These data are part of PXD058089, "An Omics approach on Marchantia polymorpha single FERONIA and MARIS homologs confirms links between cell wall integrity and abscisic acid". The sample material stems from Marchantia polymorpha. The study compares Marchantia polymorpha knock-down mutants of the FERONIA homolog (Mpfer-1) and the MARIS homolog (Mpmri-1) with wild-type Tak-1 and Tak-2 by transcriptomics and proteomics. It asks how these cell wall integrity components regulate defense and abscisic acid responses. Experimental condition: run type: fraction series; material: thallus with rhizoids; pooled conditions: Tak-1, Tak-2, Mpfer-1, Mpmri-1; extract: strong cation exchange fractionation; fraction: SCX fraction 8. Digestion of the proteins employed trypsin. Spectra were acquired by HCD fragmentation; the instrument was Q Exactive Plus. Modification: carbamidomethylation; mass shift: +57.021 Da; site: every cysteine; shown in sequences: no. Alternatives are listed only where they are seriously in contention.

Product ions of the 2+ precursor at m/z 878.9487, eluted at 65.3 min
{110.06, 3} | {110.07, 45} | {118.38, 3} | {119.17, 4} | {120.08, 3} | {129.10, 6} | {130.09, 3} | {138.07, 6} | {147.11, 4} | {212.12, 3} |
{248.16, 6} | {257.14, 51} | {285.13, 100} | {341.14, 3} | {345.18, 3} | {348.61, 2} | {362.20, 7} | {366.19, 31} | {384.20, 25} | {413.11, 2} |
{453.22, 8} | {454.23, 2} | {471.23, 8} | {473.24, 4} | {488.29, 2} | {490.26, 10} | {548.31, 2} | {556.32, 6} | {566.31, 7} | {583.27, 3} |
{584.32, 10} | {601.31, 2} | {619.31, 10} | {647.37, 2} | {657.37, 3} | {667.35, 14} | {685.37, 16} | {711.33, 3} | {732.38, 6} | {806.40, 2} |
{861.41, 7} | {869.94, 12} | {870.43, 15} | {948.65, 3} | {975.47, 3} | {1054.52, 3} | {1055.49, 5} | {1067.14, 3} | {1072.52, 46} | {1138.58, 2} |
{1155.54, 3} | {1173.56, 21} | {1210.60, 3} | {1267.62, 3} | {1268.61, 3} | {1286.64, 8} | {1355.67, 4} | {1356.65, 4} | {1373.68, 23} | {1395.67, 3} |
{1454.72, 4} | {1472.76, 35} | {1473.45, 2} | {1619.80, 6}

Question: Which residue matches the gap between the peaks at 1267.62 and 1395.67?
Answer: It works out to 128.05, which fits glutamine (Q) (residue mass 128.06).

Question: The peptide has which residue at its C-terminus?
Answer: Lysine [K].

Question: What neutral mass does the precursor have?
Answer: 1755.883 Da. Working: subtract the proton mass 1.00728 from the m/z, then multiply by 2.

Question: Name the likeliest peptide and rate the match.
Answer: HFVSLTPNELEQNTK (confidence 0.99)

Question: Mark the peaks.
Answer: immonium H = 110.07; immonium F = 120.08; y1-H2O+ = 129.10; y1-NH3+ = 130.09; y1+ = 147.11; y2+ = 248.16; a2+ = 257.14; b2+ = 285.13; internal PNE = 341.14; y3-NH3+ = 345.18; y3+ = 362.20; b3-H2O+ = 366.19; b3+ = 384.20; b4-H2O+ = 453.22; b4+ = 471.23; y4-NH3+ = 473.24; y4+ = 490.26; a5+ = 556.32; b5-H2O+ = 566.31; internal PNELE = 583.27; b5+ = 584.32; y5+ = 619.31; a6+ = 657.37; b6-H2O+ = 667.35; b6+ = 685.37; internal PNELEQ = 711.33; y6+ = 732.38; prec-H2O++ = 869.94; prec-NH3++ = 870.43; y8+ = 975.47; y9-H2O+ = 1054.52; y9-NH3+ = 1055.49; y9+ = 1072.52; b10+ = 1138.58; y10-H2O+ = 1155.54; y10+ = 1173.56; b11+ = 1267.62; b11+ isotope = 1268.61; y11+ = 1286.64; y12-H2O+ = 1355.67; y12-NH3+ = 1356.65; y12+ = 1373.68; b12+ = 1395.67; y13-H2O+ = 1454.72; y13+ = 1472.76; y14+ = 1619.80

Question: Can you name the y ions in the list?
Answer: y1, y2, y3, y4, y5, y6, y8, y9, y10, y11, y12, y13 and y14.

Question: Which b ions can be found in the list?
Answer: b2, b3, b4, b5, b6, b10, b11 and b12.

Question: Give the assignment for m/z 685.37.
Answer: m/z 685.37 is identified as b6+, representing the first 6 residues (HFVSLT), charge 1+.